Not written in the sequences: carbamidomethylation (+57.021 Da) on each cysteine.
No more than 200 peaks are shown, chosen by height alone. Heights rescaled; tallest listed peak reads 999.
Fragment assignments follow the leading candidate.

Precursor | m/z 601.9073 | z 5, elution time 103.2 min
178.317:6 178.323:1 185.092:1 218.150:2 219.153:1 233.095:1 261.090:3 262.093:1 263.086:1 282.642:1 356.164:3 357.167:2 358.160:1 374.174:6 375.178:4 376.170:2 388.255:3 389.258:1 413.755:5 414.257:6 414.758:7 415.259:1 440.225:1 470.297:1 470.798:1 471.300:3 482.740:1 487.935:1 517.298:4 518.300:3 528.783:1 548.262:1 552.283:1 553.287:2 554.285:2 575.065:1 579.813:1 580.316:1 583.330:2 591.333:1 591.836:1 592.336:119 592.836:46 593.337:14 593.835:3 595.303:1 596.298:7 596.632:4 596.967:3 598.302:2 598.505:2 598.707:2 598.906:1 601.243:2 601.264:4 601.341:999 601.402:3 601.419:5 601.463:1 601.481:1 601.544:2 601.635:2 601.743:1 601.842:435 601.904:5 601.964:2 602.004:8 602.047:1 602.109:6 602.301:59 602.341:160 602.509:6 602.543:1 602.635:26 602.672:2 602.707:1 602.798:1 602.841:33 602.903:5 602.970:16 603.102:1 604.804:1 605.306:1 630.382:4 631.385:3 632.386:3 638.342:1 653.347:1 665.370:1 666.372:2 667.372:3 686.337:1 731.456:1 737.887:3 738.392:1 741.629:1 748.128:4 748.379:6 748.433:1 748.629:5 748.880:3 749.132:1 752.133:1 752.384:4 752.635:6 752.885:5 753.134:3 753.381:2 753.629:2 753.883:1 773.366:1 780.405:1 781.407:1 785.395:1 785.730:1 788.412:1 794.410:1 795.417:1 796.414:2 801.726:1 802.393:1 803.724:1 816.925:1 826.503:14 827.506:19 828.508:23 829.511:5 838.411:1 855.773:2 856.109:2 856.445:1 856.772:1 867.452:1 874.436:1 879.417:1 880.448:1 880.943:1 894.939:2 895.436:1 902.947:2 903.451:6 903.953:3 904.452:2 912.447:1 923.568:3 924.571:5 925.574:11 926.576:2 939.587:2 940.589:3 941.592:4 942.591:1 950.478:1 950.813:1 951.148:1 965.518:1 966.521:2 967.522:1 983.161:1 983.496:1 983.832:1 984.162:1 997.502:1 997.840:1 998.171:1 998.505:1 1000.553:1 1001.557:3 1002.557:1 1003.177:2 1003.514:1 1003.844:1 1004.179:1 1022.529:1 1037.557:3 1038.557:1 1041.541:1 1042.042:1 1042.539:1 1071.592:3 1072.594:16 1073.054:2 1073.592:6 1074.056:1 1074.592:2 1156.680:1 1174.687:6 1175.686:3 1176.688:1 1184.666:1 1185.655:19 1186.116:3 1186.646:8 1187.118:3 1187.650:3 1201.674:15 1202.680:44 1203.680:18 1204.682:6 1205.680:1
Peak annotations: 440.225 (y9^2+), 482.740 (z10^2+), 548.262 (y11^2+), 598.302 (parent-18^5+), 598.505 (parent-17^5+), 598.707 (parent-17^5+ 13C), 598.906 (parent-17^5+ 13C2), 601.904 (parent^5+), 604.804 (y12^2+), 605.306 (y12^2+ 13C), 653.347 (c5), 686.337 (y13^2+), 752.133 (parent^4+), 752.384 (parent^4+ 13C), 752.635 (parent^4+ 13C2), 752.885 (parent^4+ 13C3), 773.366 (y15^2+), 855.773 (c24^3+), 856.109 (c24^3+ 13C), 856.445 (c24^3+ 13C2), 856.772 (c24^3+ 13C3), 879.417 (z17^2+), 1037.557 (c9), 1038.557 (c9 13C), 1186.116 (c22^2+)
Leading candidate: VRDQHDGLVIVEVSSYLDTGVAHGEPGR [90%]
Molecular formula: C129H205N39O44
Calculated mass: 3004.5003 Da
Precursor mass error: -0.0 ppm
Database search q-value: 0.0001
Likely also present: EMLPVLEAVAK [z=2] - 218.150 (y2), 261.090 (b2), 374.174 (b3), 388.255 (y4), 517.298 (y5), 630.382 (y6), 826.503 (y8), 939.587 (y9)

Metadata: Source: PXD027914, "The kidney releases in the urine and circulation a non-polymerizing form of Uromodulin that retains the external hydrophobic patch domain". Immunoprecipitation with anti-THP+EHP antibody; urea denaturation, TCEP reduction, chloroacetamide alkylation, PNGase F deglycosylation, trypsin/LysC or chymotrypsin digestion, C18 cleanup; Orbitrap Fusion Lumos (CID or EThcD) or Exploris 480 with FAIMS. Conditions of this sample: organism: Homo sapiens; method: Orbitrap Fusion Lumos, trypsin digest, EThcD. Cleavage enzyme: trypsin. Dissociation method: EThcD.